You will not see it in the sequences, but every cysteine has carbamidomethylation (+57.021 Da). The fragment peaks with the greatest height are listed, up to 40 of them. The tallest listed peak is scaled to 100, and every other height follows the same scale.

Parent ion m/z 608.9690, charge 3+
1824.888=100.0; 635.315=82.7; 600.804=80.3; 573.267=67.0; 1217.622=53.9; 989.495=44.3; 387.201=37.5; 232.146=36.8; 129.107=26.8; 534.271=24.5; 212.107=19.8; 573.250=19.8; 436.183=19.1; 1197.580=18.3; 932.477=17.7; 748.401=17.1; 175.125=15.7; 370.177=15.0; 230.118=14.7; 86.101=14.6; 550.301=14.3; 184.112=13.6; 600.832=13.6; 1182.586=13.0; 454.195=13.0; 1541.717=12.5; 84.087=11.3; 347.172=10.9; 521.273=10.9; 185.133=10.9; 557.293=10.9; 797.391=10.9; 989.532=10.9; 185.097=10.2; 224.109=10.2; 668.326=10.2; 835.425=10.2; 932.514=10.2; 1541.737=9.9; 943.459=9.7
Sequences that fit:
1) ALVHEYFTYKPEDGR: 90%
Mass error: +0.5 ppm; Backbone bonds with an ion: 6 of 14; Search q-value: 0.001
Identified fragments: 185.133: b2, 232.146: y2, 347.172: y3, 550.301: b5, 573.267: y5, 797.391: b13++, 1541.717: y12

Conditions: The specimen is from Schistosoma haematobium. The enzyme used for digestion was trypsin. Data acquired on TripleTOF 5600.